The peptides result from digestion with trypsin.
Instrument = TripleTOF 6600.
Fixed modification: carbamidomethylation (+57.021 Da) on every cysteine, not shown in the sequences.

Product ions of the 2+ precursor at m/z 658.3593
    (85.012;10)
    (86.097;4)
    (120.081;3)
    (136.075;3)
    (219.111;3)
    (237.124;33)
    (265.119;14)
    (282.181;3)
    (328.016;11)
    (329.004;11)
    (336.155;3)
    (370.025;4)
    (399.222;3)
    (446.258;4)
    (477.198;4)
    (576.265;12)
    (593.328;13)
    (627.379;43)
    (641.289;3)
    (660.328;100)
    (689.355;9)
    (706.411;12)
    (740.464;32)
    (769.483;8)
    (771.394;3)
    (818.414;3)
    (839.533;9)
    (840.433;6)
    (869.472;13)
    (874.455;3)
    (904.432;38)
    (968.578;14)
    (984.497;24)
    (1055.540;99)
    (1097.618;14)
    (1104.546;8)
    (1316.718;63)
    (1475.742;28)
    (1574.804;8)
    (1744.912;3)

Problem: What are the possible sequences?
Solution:
1) FAEEVLPLLER - fairly high

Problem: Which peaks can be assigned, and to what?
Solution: y5 at 627.379, y6 at 740.464, y9 at 1097.618, y8 at 968.578, b5 at 576.265, y7 at 839.533, b6 at 689.355, b4 at 477.198, immonium L/I at 86.097, immonium F at 120.081, b2 at 219.111

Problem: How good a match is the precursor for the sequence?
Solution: With a calculated m/z of 658.3665, the error comes to -10.9 ppm.